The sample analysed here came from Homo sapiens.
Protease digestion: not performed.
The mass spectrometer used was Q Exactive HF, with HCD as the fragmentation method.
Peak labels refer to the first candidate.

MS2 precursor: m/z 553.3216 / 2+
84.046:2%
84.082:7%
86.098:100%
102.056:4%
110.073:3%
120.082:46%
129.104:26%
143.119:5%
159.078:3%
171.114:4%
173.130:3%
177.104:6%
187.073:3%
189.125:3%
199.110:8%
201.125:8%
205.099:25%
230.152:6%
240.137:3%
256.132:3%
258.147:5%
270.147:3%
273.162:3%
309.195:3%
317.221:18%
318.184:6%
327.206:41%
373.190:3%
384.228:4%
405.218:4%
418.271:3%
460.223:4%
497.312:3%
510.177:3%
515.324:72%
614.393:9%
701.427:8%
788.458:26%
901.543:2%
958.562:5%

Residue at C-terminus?
L/I, leucine or isoleucine.

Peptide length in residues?
11 residues.

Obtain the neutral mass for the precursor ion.
From (m/z − 1.00728) × 2 we get 1104.629 Da.

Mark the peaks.
84.08: K-NH3 immonium, 86.10: L/I immonium, 120.08: F immonium, 171.11: y2-H2O, 173.13: IS-CO internal, 177.10: a2, 189.13: y2, 199.11: PT internal, 201.13: IS internal, 205.10: b2, 230.15: TK internal, 240.14: GIS-H2O internal, 258.15: GIS internal, 309.20: PTK-H2O internal, 317.22: y3, 318.18: b3, 327.21: PTK internal, 384.23: PTKG internal, 405.22: b4, 418.27: y4, 497.31: y5-H2O, 515.32: y5, 614.39: y6, 701.43: y7, 788.46: y8, 901.54: y9, 958.56: y10

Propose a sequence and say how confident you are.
{"FGISSVPTKGL": "99%"}

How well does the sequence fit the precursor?
The theoretical value, m/z 553.3162, yields a relative error of +9.7 ppm.